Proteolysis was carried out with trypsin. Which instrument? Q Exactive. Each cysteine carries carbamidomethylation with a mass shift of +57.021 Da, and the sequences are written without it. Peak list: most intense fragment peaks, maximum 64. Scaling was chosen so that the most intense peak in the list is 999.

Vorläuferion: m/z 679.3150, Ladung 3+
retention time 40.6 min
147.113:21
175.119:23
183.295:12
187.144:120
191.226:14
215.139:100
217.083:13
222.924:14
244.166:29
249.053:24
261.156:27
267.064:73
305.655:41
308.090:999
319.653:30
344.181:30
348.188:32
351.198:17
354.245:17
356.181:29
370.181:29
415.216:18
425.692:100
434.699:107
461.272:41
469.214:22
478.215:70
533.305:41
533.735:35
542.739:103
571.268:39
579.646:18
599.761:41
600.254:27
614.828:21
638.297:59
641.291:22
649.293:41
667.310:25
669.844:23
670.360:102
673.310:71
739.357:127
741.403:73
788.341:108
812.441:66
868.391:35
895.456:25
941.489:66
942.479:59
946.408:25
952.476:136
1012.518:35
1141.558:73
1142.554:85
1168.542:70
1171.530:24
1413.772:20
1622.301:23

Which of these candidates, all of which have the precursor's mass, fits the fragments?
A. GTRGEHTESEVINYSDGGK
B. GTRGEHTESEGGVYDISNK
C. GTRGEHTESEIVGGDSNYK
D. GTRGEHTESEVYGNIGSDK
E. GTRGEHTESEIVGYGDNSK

Candidate B.

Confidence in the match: 0.99
Marked peaks: 952.48 (y9), 739.36 (b7), 788.34 (b15^2), 434.70 (b8^2), 542.74 (b10^2), 425.69 (b8-18^2), 673.31 (parent-18^3), 1168.54 (y11), 478.22 (b9^2), 638.30 (b6), 649.29 (b13^2), 461.27 (y4), 599.76 (b12^2), 533.74 (b10-18^2), 868.39 (b8), 348.19 (y3), 319.65 (b6^2), 370.18 (b7^2), 261.16 (y2), 895.46 (y8), 469.21 (b9-18^2), 147.11 (y1)
Probably mixed in: TLEAEAAHGTVTR, charge 2, m/z 678.35; its peaks: 175.12 (y1), 215.14 (b2), 344.18 (b3), 533.31 (y5), 670.36 (y6), 741.40 (y7), 812.44 (y8), 1012.52 (y10), 1141.56 (y11)